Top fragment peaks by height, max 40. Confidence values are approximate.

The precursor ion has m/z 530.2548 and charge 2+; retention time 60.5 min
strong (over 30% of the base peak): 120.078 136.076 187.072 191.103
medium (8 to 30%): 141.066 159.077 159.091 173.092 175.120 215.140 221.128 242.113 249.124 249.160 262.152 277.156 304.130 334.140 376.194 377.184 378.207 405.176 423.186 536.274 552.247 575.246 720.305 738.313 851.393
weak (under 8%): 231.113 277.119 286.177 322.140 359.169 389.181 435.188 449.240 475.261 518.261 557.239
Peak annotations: 191.103 y(2) +TA; 187.072 b(2) +GE; 334.140 b(3) +F; 435.188 b(4) +T; 173.092 y(2)-H2O; 286.177 y(3)-H2O; 449.240 y(4)-H2O; 575.246 b(6)-H2O; 738.313 b(7)-H2O; 851.393 b(8)-H2O; 159.077 a(2); 215.140 int IT; 221.128 int FT-CO; 231.113 int FT-H2O; 249.124 int FT; 249.160 int YI-CO; 277.119 int EF; 277.156 int YI; 304.130 int GTY-H2O; 322.140 int GTY; 423.186 int TGTY; 120.078 Imm-F; 136.076 Imm-Y
Top hit: GEFTGTYITA 75%

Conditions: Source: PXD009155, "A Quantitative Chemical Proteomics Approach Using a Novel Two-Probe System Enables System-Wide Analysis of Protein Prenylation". The study's record names Homo sapiens and Mus musculus. Peptides were produced with trypsin as the protease. The experiment used Q Exactive as its mass spectrometer.